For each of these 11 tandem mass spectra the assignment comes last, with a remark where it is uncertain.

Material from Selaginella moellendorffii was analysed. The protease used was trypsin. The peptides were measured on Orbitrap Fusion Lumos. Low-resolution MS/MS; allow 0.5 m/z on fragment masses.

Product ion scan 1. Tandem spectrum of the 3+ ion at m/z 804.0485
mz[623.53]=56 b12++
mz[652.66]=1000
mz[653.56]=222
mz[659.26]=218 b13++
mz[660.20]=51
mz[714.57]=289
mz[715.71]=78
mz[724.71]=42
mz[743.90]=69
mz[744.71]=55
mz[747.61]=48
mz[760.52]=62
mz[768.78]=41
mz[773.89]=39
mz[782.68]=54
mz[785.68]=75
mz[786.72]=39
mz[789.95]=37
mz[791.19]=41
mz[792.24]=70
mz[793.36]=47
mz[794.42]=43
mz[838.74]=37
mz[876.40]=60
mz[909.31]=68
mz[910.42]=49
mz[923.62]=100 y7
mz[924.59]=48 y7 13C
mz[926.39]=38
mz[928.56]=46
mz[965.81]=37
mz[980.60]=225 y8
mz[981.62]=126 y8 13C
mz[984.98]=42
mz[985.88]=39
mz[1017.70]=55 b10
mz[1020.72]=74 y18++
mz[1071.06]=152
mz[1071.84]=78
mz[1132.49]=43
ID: LANAQDFASVVEALGYTSM(ox)DYK with an M+1 precursor 90%
Formula: C106H161N25O37S | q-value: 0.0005

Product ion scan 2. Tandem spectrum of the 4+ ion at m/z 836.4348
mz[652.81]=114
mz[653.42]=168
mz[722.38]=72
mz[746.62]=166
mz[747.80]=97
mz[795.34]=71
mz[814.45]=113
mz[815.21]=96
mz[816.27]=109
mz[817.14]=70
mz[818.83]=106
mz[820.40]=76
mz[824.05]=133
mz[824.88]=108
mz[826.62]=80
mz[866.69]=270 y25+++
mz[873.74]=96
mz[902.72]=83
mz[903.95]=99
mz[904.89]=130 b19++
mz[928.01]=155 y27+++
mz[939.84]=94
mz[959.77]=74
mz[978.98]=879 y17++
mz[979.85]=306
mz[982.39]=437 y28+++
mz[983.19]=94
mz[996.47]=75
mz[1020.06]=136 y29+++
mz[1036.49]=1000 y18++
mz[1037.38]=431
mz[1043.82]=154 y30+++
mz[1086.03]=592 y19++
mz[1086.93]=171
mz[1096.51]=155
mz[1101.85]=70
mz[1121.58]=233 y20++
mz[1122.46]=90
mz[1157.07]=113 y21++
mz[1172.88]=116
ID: DVALYALGVGAAAVDPIDPVELSYVYHPN(deam)GQK 85%
Formula: C153H232N36O48 | Mass error: +8.4 ppm

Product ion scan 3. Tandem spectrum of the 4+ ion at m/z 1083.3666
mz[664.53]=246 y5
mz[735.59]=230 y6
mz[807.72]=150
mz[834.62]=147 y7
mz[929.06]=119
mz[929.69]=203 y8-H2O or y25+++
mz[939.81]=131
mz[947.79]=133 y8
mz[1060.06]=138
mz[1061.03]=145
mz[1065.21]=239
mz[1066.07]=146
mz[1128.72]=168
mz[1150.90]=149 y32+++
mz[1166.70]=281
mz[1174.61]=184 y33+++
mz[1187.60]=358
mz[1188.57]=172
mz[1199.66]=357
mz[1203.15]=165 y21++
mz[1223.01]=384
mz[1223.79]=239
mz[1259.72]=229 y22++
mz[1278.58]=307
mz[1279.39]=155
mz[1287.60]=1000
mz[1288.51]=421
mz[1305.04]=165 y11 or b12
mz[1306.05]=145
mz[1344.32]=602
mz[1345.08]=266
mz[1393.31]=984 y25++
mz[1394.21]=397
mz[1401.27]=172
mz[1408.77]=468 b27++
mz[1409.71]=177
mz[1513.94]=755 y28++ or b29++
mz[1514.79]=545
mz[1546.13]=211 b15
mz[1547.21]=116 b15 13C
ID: LWTAPQIAPVLNAGLPAVIQ(deam)EPLLHTAPIPFIIVAPEYQK 75%

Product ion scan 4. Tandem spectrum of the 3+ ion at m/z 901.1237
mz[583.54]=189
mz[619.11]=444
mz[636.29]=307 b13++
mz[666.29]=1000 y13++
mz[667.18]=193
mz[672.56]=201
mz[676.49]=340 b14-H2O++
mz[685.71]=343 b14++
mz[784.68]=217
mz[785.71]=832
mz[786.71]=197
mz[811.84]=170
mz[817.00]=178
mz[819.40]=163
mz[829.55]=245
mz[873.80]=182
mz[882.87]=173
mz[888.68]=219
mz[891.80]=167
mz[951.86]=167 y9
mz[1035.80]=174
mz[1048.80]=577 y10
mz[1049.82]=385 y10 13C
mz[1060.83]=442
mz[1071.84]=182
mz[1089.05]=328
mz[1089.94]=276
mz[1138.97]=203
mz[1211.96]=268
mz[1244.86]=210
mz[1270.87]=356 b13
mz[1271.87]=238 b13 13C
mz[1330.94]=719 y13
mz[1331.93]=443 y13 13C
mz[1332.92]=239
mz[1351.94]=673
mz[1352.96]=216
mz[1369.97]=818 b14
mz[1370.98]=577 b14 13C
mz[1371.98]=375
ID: TPPPTGPAGFFAEVPANPSFIDGVASR with an M+2 precursor 60%

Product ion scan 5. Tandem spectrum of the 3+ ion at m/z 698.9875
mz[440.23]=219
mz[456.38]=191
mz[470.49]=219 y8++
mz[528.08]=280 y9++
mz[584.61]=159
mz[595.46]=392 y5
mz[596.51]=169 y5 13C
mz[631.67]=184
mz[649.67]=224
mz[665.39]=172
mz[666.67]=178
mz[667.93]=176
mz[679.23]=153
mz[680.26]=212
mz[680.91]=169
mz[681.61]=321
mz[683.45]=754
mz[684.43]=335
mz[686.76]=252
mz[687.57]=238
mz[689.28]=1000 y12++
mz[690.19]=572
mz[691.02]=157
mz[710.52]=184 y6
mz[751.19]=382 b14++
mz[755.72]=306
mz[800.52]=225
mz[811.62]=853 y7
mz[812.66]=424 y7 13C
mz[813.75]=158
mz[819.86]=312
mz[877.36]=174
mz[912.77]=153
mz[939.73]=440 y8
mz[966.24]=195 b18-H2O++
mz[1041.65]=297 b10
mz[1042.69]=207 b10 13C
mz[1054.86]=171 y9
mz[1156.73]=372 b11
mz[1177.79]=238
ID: SNGTDKDPN(-nh3)EDKTDYTIAK 45%; alternatively SN(-nh3)GTDKDPNEDKTDYTIAK 25%
The fragments leave the site open.

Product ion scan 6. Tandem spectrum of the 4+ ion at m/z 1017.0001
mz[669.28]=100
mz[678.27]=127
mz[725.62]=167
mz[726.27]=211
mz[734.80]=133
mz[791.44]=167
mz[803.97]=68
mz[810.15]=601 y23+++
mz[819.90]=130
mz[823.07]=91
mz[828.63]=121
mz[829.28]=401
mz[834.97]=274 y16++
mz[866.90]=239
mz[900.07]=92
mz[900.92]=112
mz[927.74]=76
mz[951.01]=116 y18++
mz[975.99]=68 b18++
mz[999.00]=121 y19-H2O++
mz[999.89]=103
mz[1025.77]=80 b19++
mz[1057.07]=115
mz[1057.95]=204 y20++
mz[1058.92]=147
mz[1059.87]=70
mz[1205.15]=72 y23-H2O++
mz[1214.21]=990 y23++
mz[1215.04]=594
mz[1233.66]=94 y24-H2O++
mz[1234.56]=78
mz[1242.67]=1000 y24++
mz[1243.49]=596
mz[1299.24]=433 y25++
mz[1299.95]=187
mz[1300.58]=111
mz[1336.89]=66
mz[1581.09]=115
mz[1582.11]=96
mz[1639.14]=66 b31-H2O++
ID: NPAYSDTLYIDTLIGPDTVNTMPGN(deam)ALEAFVDHGTLAR with an M+1 precursor 45%

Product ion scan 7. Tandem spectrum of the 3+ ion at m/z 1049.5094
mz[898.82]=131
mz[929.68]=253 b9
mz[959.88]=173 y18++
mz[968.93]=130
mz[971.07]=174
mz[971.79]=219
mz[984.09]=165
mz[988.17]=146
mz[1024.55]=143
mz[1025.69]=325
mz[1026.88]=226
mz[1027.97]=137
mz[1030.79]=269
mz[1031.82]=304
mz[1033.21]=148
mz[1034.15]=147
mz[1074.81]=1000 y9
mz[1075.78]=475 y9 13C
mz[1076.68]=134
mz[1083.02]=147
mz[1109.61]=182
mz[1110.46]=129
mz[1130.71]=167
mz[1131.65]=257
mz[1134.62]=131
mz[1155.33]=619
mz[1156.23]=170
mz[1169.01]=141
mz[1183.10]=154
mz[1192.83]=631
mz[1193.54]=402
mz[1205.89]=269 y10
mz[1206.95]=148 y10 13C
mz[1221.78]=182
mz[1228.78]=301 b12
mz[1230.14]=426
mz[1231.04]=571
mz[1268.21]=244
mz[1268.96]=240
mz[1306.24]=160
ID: EGPENIAAFIGEPLM(ox)AAGGVMPPPATYWDK with an M+1 precursor 25%; alternatively EGPENIAAFIGEPLMAAGGVM(ox)PPPATYWDK with an M+1 precursor 10%
The fragments leave the site open.

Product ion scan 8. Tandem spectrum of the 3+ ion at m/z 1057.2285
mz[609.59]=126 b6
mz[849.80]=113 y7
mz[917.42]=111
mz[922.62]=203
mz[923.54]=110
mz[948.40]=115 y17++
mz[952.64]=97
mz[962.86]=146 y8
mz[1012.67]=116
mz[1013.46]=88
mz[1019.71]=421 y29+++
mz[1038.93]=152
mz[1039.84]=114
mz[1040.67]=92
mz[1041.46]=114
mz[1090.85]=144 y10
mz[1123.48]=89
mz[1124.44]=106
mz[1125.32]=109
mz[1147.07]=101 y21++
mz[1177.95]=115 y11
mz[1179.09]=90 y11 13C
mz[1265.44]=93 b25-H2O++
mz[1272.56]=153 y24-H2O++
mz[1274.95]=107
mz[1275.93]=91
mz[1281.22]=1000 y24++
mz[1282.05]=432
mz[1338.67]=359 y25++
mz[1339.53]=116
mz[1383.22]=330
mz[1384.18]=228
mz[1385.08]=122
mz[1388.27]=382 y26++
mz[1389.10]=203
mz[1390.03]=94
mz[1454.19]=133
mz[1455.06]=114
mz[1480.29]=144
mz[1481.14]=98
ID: IPAIVDPN(deam)GPDGKPMNVFESGAILLYLAEK 65%; alternatively IPAIVDPNGPDGKPMN(deam)VFESGAILLYLAEK 25%
The fragments leave the site open.

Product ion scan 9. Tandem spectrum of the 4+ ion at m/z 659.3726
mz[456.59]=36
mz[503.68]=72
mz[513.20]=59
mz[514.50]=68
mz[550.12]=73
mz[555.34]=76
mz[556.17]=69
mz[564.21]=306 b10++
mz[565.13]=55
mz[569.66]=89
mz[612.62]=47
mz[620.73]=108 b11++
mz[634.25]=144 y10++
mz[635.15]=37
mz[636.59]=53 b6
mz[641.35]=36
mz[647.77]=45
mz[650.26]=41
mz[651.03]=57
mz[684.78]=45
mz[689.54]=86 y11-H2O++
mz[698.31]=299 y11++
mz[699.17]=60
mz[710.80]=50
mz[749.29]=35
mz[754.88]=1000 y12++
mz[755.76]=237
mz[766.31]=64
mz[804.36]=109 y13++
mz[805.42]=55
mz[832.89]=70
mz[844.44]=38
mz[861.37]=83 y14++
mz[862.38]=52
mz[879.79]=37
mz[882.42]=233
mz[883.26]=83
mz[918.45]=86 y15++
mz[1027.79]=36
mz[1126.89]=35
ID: KPIPSIYNNVLQELLVQ(deam)QHLMR 40%; alternatively KPIPSIYNNVLQELLVQQ(deam)HLMR 35%; alternatively KPIPSIYNNVLQELLVQQHLMR with an M+1 precursor 10%
The 1 Da shift has two readings: isotope or deamidation.

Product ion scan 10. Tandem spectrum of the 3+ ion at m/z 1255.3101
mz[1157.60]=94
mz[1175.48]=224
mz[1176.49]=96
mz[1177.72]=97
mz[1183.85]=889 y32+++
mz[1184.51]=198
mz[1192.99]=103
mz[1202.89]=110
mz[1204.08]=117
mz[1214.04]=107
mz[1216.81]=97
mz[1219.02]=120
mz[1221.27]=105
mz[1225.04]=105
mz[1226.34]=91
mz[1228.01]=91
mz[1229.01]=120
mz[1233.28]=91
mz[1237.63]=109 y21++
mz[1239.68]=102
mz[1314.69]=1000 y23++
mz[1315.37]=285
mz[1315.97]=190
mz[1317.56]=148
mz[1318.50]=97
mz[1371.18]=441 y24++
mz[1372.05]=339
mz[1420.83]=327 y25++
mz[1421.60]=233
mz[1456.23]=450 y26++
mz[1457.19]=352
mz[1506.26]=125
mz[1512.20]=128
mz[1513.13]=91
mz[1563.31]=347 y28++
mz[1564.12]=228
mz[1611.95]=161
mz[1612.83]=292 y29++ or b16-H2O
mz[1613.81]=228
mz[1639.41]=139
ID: DVPNLVDVAVLPGGHFVEEDSPEEVN(deam)SLLIHFFK with an M+1 precursor 40%

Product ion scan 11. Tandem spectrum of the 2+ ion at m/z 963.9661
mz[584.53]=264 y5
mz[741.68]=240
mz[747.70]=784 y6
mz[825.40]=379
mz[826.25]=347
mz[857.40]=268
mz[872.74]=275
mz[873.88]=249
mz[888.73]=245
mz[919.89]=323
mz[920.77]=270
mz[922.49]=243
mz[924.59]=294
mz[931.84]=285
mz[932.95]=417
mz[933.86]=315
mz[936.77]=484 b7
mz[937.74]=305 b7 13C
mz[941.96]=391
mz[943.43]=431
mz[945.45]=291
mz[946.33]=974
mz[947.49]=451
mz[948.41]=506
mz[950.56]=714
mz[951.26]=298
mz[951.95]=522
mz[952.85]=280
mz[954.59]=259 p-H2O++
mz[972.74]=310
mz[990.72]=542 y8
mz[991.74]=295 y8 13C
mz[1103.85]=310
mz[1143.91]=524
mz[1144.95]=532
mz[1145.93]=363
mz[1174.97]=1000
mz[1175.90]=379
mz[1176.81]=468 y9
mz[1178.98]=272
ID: YISEEQWGWYPRPSK with an M+1 precursor 80%